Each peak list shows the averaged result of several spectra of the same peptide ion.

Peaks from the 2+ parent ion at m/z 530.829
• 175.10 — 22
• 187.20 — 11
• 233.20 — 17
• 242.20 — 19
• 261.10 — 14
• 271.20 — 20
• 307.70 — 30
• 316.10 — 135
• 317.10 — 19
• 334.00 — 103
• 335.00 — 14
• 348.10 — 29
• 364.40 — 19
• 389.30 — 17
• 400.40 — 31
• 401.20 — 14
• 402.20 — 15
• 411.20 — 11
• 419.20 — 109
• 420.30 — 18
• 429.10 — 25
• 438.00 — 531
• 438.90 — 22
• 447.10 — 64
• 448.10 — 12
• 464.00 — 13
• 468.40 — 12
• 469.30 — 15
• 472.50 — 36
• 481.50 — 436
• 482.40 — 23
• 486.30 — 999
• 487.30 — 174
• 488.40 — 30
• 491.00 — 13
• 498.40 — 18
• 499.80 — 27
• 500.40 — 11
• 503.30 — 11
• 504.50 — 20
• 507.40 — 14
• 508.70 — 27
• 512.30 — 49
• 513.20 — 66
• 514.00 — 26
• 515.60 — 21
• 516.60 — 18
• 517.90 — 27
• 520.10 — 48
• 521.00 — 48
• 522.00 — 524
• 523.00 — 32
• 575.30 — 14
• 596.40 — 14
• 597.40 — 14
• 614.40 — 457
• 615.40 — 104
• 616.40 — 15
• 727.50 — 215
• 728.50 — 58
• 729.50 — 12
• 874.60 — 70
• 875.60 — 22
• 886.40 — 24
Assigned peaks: 175.10: y1 +R, 486.30: y4 +PLT, 614.40: y5 +K, 307.70: y5^2+, 727.50: y6 +L, 874.60: y7 +F, 438.00: y7^2+, 481.50: y8^2+ +S, 334.00: b3 +VSF, 886.40: b8, 316.10: b3-18, 419.20: a4, 522.00: parent-18^2+, 487.30: y4 M+1, 615.40: y5 M+1, 728.50: y6 M+1, 875.60: y7 M+1
Rank 1: VSFLKPLTR
Estimated probability: 99%
Elemental formula: C50H85N13O12
Share of listed intensity explained: 79%
Bonds covered: 6 of 8
Order taken from the database: P6-T8

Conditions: The sample under study is from Rattus norvegicus. These are CID spectra. MS2 resolution: low (0.5 m/z tolerance).